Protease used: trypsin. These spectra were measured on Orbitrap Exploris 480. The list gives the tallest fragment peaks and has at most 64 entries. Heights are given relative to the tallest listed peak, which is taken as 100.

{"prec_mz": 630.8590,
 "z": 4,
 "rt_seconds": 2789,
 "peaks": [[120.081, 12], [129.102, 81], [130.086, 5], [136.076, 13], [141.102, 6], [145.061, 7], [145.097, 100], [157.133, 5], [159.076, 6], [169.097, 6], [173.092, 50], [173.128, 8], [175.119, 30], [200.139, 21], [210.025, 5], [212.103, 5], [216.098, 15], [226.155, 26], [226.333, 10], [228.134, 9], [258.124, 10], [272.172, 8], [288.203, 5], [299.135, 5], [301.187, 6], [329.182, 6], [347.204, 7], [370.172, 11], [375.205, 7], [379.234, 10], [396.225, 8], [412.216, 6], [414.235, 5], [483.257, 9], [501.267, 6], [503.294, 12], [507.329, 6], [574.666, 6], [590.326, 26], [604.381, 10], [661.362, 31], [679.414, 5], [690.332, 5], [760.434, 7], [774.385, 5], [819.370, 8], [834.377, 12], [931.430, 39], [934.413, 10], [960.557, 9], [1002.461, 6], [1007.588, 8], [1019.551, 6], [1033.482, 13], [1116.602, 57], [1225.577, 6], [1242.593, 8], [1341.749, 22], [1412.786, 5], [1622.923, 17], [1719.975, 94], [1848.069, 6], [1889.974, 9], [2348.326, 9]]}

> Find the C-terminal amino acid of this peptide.
It is arginine (R).

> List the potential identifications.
{"TASGALTAKPPLAPKPGTTVASGVTAR": "confident, 99%"}

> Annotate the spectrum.
* 145.097 = a2
* 1719.975 = y18
* 1116.602 = y12
* 173.092 = b2
* 661.362 = y7
* 175.119 = y1
* 590.326 = y6
* 226.155 = int(KP)
* 1341.749 = y14
* 200.139 = int(AK)
* 1622.923 = y17
* 216.098 = int(ASG)
* 503.294 = y5
* 370.172 = b5-H2O
* 379.234 = int(PPLA)
* 604.381 = int(PPLAPK)
* 483.257 = b6-H2O
* 2348.326 = y25
* 347.204 = y3
* 760.434 = y8
* 145.061 = int(SG)
* 169.097 = int(AP)
* 301.187 = int(TAK)
* 159.076 = int(AS)
* 141.102 = int(AP-CO)
* 507.329 = int(PLAPK)
* 1019.551 = y11
* 501.267 = b6
* 1848.069 = y19
* 329.182 = int(SGAL)
* 299.135 = b4-H2O
* 1412.786 = y15

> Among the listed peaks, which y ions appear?
y1, y3, y5, y6, y7, y8, y11, y12, y14, y15, y17, y18, y19 and y25.

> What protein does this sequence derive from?
TBC1 domain family, member 10b (Predicted) (Tbc1d10b, A6I9M3), residues 143 to 169.

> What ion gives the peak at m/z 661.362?
m/z 661.362 is due to y7, that is, the last 7 residues (ASGVTAR), charge 1+.

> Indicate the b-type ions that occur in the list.
b2 and b6.